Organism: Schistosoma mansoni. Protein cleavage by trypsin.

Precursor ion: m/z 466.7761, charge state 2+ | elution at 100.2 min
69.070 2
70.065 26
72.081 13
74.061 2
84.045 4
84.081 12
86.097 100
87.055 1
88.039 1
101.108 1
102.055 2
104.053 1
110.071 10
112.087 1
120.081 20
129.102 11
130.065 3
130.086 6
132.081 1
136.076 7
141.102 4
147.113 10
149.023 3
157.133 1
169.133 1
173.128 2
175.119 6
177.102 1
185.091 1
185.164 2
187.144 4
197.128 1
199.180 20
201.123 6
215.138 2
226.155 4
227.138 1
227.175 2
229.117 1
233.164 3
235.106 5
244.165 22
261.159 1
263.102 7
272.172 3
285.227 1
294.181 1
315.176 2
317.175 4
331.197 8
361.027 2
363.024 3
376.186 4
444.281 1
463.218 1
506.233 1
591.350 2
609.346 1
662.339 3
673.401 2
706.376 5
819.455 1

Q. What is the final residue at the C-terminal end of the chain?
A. Lysine (K)

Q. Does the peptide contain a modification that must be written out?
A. None to report.

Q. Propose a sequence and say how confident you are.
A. LIDFLSPK [high, 99%]

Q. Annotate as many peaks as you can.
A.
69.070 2 none
70.065 26 imm. P
72.081 13 none
74.061 2 none
84.045 4 none
84.081 12 imm. K-NH3
86.097 100 imm. L/I
87.055 1 none
88.039 1 imm. D
101.108 1 imm. K
102.055 2 none
104.053 1 none
110.071 10 none
112.087 1 none
120.081 20 imm. F
129.102 11 y1-H2O
130.065 3 none
130.086 6 y1-NH3
132.081 1 none
136.076 7 none
141.102 4 none
147.113 10 y1
149.023 3 none
157.133 1 none
169.133 1 none
173.128 2 int(LS-CO)
175.119 6 none
177.102 1 none
185.091 1 int(SP)
185.164 2 none
187.144 4 none
197.128 1 none
199.180 20 a2
201.123 6 int(LS)
215.138 2 none
226.155 4 y2-H2O
227.138 1 y2-NH3
227.175 2 b2
229.117 1 int(ID)
233.164 3 int(FL-CO)
235.106 5 int(DF-CO)
244.165 22 y2
261.159 1 int(FL)
263.102 7 int(DF)
272.172 3 none
285.227 1 none
294.181 1 none
315.176 2 none
317.175 4 none
331.197 8 y3
361.027 2 none
363.024 3 none
376.186 4 int(IDF)
444.281 1 y4
463.218 1 int(DFLS)
506.233 1 none
591.350 2 y5
609.346 1 none
662.339 3 none
673.401 2 none
706.376 5 y6
819.455 1 y7

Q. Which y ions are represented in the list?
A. y1, y2, y3, y4, y5, y6 and y7.

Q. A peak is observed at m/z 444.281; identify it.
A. Peak m/z 444.281 -> y4: the last 4 residues (LSPK), charge 1+.

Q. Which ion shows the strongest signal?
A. The signal at m/z 86.097 is annotated imm. L/I: the immonium ion of leucine or isoleucine.